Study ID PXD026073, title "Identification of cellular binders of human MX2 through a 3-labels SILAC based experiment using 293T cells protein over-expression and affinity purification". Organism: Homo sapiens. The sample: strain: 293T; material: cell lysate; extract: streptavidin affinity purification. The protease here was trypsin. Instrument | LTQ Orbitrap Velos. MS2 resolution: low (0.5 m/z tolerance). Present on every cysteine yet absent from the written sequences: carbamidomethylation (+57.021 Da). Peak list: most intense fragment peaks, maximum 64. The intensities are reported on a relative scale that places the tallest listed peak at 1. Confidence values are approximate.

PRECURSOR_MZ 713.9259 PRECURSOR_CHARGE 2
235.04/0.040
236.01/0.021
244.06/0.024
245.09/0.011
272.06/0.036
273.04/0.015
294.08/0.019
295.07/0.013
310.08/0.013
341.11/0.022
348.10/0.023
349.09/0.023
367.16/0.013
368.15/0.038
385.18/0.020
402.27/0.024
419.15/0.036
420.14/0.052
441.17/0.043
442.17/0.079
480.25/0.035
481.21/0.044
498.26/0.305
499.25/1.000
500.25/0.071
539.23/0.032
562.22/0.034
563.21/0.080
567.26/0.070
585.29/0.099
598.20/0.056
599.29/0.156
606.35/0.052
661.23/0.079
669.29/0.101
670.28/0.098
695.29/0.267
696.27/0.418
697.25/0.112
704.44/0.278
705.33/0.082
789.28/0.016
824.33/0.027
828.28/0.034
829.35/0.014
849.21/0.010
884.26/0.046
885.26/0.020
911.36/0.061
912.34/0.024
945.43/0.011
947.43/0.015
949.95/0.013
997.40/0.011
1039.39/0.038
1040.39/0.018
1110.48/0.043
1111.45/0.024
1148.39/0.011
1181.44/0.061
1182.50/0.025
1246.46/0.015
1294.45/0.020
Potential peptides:
* K(+4.03)LAAQSCALSLVR(+6.02) (confidence 0.99)
Mods: a SILAC label on K1 and a heavy SILAC label on R13 | Theoretical neutral mass: 1425.8371 Da | Error: +0.1 ppm | Backbone bonds with an ion: 6 of 12 | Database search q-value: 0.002 | Order not shown by the fragments: K1-L2, C7-L9, S10-R13
Fragment matches:
235.04/0.040 "unassigned"
236.01/0.021 "unassigned"
244.06/0.024 "unassigned"
245.09/0.011 "unassigned"
272.06/0.036 "unassigned"
273.04/0.015 "unassigned"
294.08/0.019 "unassigned"
295.07/0.013 "unassigned"
310.08/0.013 "unassigned"
341.11/0.022 "unassigned"
348.10/0.023 "unassigned"
349.09/0.023 "unassigned"
367.16/0.013 "unassigned"
368.15/0.038 "unassigned"
385.18/0.020 "unassigned"
402.27/0.024 "unassigned"
419.15/0.036 "unassigned"
420.14/0.052 "unassigned"
441.17/0.043 "unassigned"
442.17/0.079 "unassigned"
480.25/0.035 "y4"
481.21/0.044 "unassigned"
498.26/0.305 "b5-H2O"
499.25/1.000 "b5-NH3"
500.25/0.071 "b5-NH3 iso1"
539.23/0.032 "unassigned"
562.22/0.034 "unassigned"
563.21/0.080 "unassigned"
567.26/0.070 "unassigned"
585.29/0.099 "b6-H2O"
598.20/0.056 "unassigned"
599.29/0.156 "unassigned"
606.35/0.052 "unassigned"
661.23/0.079 "unassigned"
669.29/0.101 "unassigned"
670.28/0.098 "unassigned"
695.29/0.267 "unassigned"
696.27/0.418 "unassigned"
697.25/0.112 "unassigned"
704.44/0.278 "prec-H2O++"
705.33/0.082 "unassigned"
789.28/0.016 "unassigned"
824.33/0.027 "y7"
828.28/0.034 "unassigned"
829.35/0.014 "unassigned"
849.21/0.010 "unassigned"
884.26/0.046 "unassigned"
885.26/0.020 "unassigned"
911.36/0.061 "y8"
912.34/0.024 "y8 iso1"
945.43/0.011 "unassigned"
947.43/0.015 "b9"
949.95/0.013 "unassigned"
997.40/0.011 "unassigned"
1039.39/0.038 "y9"
1040.39/0.018 "y9 iso1"
1110.48/0.043 "y10"
1111.45/0.024 "y10 iso1"
1148.39/0.011 "unassigned"
1181.44/0.061 "y11"
1182.50/0.025 "y11 iso1"
1246.46/0.015 "unassigned"
1294.45/0.020 "unassigned"